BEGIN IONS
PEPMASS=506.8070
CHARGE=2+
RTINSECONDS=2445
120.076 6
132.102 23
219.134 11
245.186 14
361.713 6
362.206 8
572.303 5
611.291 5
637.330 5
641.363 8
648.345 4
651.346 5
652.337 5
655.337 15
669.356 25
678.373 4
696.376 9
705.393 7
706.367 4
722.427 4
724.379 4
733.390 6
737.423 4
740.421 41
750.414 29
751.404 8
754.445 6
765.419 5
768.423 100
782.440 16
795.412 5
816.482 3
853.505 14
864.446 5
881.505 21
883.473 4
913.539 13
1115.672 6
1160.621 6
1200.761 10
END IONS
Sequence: VPKENSLIL (prob. 99%)
PTMs: none | Chemical formula: C46H81N11O14 | Error: +3.0 ppm | Matched intensity: 54% | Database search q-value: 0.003 | Order taken from the database: K3-S6
Matched peaks:
132.10: y1+
245.19: y2+
637.33: b6-H2O+
655.34: b6+
669.36: internal PKENSL
750.41: b7-H2O+
751.40: b7-NH3+
768.42: b7+
816.48: y7+
881.51: b8+
913.54: y8+

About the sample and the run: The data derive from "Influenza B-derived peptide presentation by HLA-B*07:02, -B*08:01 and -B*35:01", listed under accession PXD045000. Taxonomy: Homo sapiens. The spectra come from peptides that were not subjected to protease digestion. Mass spectrometer: Q Exactive.